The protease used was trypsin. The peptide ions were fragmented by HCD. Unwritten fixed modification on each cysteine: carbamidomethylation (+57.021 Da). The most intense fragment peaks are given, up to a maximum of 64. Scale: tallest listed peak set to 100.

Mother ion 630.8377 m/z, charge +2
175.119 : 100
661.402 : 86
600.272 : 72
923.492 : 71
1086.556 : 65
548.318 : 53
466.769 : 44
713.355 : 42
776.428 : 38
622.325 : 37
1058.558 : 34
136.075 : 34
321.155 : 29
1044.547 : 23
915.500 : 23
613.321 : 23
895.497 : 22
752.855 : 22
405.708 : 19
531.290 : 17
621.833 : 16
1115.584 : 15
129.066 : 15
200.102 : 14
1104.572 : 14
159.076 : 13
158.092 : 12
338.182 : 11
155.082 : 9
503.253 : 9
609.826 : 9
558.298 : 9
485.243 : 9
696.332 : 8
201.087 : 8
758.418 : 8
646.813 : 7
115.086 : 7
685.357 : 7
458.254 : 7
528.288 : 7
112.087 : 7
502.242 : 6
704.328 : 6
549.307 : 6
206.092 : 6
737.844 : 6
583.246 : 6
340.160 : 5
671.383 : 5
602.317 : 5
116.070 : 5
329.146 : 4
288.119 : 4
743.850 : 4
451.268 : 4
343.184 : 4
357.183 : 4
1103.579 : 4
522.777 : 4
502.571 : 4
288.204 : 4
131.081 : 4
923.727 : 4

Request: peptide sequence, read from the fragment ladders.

The precursor ion (m/z 630.8377, charge 2+) has a neutral mass of 1259.661 Da.

Here is the y series, read from the C-terminus and starting from water plus a proton (19.018):
y1 175.119: +156.101 = R
y2 338.182: +163.063 = Y
y3 451.268: +113.086 = L/I
y4 548.318: +97.050 = P
y5 661.402: +113.084 = L/I
y6 776.428: +115.026 = D
Beyond the last y ion, up to the whole peptide (MH+): 484.24 = a gap that this step does not resolve

b ions in order from the N-terminus, measured from a proton (1.007):
b 129.066: +128.059 = a gap (could be Q, or A + G, in either order)
b 200.102: +71.036 = A
b 329.146: +129.044 = E
b 485.243: +156.097 = R
b 600.272: +115.029 = D
b 713.355: +113.083 = L/I
b 923.492: +210.137 = a gap (could be L/I + P, in either order)
b 1086.556: +163.064 = Y
The last b ion falls 156.10 short of MH+ minus water, which corresponds to R

Combined: <gap 128.059>AERDLPLYR. These steps give only the mass of each gap. Read L as L or I.

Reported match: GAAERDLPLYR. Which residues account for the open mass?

The gap of 128.059 is GA, calculated 128.059.
Peptide mass: 1259.662 Da (calculated).

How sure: very strong
Peak annotations:
175.119  y_1
338.182  y_2
451.268  y_3
548.318  y_4
661.402  y_5
776.428  y_6
466.769  y_7(2+)
531.290  y_8(2+)
129.066  b_2
200.102  b_3
329.146  b_4
485.243  b_5
600.272  b_6
713.355  b_7
357.183  b_7(2+)
405.708  b_8(2+)
923.492  b_9
1086.556  b_10
158.092  y_1-17
321.155  y_2-17
758.418  y_6-18
915.500  y_7-17
458.254  y_7-17(2+)
1044.547  y_8-17
522.777  y_8-17(2+)
1115.584  y_9-17
558.298  y_9-17(2+)
583.246  b_6-17
696.332  b_7-17
685.357  a_7
895.497  a_9
1058.558  a_10
621.833  p-18(2+)
622.325  p-17(2+)
201.087  int. AE
112.087  Imm-R-17
136.075  Imm-Y